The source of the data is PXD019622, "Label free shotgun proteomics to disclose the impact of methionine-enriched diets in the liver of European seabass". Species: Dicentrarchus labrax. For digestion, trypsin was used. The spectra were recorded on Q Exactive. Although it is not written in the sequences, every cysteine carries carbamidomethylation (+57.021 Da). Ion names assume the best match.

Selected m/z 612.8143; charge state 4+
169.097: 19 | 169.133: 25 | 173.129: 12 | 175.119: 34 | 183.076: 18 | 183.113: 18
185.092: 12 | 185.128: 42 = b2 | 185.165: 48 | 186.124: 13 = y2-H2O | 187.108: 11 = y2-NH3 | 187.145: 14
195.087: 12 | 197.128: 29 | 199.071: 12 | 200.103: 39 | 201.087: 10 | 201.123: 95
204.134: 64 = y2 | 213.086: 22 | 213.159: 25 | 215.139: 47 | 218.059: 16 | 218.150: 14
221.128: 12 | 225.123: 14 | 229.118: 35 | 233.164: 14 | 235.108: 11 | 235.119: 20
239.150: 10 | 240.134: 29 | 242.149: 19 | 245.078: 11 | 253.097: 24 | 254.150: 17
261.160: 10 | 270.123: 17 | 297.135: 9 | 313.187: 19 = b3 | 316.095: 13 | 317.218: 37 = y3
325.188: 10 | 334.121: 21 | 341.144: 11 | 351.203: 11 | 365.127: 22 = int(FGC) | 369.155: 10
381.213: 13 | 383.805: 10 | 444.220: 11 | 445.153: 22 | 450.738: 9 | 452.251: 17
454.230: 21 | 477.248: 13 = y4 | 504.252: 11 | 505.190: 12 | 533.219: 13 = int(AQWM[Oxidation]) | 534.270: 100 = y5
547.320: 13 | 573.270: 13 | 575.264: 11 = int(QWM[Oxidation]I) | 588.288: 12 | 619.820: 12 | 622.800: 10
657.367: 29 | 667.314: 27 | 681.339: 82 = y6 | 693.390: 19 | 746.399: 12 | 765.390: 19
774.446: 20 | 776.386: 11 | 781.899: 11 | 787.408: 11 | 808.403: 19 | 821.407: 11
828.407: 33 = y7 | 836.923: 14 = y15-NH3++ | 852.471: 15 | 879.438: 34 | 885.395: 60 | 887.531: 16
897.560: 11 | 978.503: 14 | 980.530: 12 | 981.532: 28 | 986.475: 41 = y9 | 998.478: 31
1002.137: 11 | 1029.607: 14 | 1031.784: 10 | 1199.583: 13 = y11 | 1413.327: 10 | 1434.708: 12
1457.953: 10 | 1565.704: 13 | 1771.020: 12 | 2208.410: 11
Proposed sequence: IAQWM[Oxidation]IQKPHNVGTFFGCIGK
Match confidence: almost certain
Modifications: oxidation on M5; Precursor mass error: +1.6 ppm; Share of listed intensity explained: 25%; Bond coverage: 10 of 20; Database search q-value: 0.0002; Precursor neutral mass: 2447.228 Da; Order not fixed by the main ion series: I1-A2, W4-H10, N11-V12, G13-T14, G20-K21